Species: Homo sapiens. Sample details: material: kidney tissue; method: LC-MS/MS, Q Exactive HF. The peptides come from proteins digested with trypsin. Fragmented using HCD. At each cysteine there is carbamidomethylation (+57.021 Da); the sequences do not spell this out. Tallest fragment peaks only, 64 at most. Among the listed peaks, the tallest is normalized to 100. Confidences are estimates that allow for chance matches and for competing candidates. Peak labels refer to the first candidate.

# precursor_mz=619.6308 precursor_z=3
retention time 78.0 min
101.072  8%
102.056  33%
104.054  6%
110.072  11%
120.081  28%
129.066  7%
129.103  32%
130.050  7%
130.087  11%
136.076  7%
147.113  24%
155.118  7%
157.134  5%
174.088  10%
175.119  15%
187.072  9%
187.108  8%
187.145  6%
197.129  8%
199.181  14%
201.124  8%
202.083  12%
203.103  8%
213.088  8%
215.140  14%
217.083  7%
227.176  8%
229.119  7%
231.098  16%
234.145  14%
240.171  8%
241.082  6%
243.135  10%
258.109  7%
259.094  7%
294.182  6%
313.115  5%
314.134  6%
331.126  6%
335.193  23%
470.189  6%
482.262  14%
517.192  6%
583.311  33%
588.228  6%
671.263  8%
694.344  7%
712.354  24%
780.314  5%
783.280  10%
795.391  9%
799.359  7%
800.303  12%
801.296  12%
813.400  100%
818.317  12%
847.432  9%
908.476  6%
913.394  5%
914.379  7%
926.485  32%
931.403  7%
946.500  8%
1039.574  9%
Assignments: 102.056 (imm E), 120.081 (imm F), 129.103 (y1-H2O), 130.087 (y1-NH3), 147.113 (y1), 174.088 (a2), 187.072 (internal-EG), 187.145 (internal-IT-CO), 197.129 (internal-IT-H2O), 199.181 (internal-LI-CO), 202.083 (b2), 203.103 (internal-TE-CO), 213.088 (internal-TE-H2O), 215.140 (internal-IT), 217.083 (internal-SE), 227.176 (internal-LI), 231.098 (internal-TE), 234.145 (y2), 243.135 (internal-EL), 258.109 (internal-GEA), 313.115 (b3-H2O), 331.126 (b3), 335.193 (y3), 482.262 (y4), 517.192 (b5), 583.311 (y5), 588.228 (b6), 671.263 (b7-H2O), 694.344 (y6-H2O), 712.354 (y6), 795.391 (y7-H2O), 800.303 (b8-H2O), 801.296 (b8-NH3), 813.400 (y7), 818.317 (b8), 908.476 (y8-H2O), 913.394 (b9-H2O), 914.379 (b9-NH3), 926.485 (y8), 931.403 (b9), 1039.574 (y9)
Rank 1: NSEGEATELITETFTSK
Probability correct: 0.99
Modified residues: none; Molecular formula: C78H125N19O33; Error: +1.0 ppm; Explained intensity: 78%; Backbone bonds with an ion: 13 of 16; Order taken from the database: N1-S2, G4-E5, T7-E8